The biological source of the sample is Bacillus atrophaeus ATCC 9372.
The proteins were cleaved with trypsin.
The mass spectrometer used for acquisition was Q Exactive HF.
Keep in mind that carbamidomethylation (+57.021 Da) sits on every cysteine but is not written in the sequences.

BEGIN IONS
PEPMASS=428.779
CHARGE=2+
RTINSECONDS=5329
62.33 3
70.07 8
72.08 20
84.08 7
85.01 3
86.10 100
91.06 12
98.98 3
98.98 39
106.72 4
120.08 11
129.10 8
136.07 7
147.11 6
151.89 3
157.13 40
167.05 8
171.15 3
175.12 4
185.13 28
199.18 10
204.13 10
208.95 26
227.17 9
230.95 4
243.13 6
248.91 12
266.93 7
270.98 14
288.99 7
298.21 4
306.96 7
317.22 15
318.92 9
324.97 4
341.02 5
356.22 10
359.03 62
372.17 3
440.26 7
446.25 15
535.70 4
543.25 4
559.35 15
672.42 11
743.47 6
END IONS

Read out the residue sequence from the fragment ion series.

Given a precursor m/z of 428.779 and a charge of 2+, the neutral mass equals 855.543 Da.

The y-ion series, read from the C-terminus, with a start of 19.018 (water plus a proton):
y1 147.11: +128.09 = K
y2 204.13: +57.02 = G
y3 317.22: +113.09 = L/I
y4 446.25: +129.03 = E
y5 559.35: +113.10 = L/I
y6 672.42: +113.07 = L/I
y7 743.47: +71.05 = A
Subtract the last y ion from the whole peptide (MH+): 113.08 = L/I

b series, N-terminal end first, starting from the mass of a proton (1.007):
b2 185.13: +184.12 = possibly A + L/I
b3 298.21: +113.08 = L/I

The peptide in the match is LALIELGK, at 855.543 Da by calculation. The steps do not tell L from I, so the letters chosen there are not shown by the ladders.

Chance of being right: 99%
Peak identities: 84.08 immonium K-NH3; 86.10 immonium L/I; 129.10 y1-H2O; 147.11 y1; 157.13 a2; 185.13 b2; 199.18 internal LI-CO; 204.13 y2; 227.17 internal LI; 243.13 internal IE; 298.21 b3; 317.22 y3; 356.22 internal LIE; 446.25 y4; 559.35 y5; 672.42 y6; 743.47 y7